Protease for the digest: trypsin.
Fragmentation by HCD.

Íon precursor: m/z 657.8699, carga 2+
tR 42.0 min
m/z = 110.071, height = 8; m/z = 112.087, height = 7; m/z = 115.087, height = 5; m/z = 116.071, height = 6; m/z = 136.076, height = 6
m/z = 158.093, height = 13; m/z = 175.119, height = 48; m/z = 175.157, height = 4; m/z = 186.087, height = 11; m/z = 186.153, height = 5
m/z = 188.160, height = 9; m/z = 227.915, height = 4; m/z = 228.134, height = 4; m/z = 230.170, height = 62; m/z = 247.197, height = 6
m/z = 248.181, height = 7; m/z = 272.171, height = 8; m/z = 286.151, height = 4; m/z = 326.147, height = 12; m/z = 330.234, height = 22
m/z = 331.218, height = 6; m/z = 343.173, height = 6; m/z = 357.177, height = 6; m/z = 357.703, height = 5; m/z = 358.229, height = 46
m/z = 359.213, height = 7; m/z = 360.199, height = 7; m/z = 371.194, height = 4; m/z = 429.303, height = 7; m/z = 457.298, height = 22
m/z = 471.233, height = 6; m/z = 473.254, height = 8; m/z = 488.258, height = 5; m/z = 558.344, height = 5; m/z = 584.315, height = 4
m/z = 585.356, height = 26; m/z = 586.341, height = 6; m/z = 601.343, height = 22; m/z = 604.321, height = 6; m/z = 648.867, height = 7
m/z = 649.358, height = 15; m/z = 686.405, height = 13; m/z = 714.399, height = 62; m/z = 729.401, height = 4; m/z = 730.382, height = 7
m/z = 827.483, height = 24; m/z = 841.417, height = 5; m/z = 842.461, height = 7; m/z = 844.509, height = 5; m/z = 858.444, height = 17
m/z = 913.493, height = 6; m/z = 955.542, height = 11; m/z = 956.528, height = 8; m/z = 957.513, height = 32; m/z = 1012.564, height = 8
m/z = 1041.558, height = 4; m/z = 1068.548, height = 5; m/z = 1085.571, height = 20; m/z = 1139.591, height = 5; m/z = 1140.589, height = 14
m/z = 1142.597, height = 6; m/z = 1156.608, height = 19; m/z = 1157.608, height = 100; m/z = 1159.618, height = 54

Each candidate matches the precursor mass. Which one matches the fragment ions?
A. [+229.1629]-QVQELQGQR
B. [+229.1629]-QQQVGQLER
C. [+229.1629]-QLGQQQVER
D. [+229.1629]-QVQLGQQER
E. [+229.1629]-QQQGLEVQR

Chosen: A ([+229.1629]-QVQELQGQR). A count of matched b and y ions gives 14 for A, 3 for B, 3 for C, 7 for D and 5 for E.

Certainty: 99%
Interpreted peaks: 175.119 is y1+ +R; 360.199 is y3+ +GQ; 488.258 is y4+ +Q; 601.343 is y5+ +L; 730.382 is y6+ +E; 858.444 is y7+ +Q; 957.513 is y8+ +V; 358.229 is b1+ +[+229.1629]-Q; 457.298 is b2+ +V; 585.356 is b3+ +Q; 714.399 is b4+ +E; 827.483 is b5+ +L; 955.542 is b6+ +Q; 1012.564 is b7+ +G; 158.093 is y1-NH3+; 286.151 is y2-NH3+; 343.173 is y3-NH3+; 471.233 is y4-NH3+; 584.315 is y5-NH3+; 841.417 is y7-NH3+; 330.234 is a1+; 429.303 is a2+; 686.405 is a4+; 648.867 is precursor-H2O++; 649.358 is precursor-NH3++; 186.087 is internal-QG; 228.134 is internal-VQ; 357.177 is internal-VQE; 371.194 is internal-QEL; 112.087 is R-NH3 immonium; 230.170 is whole tag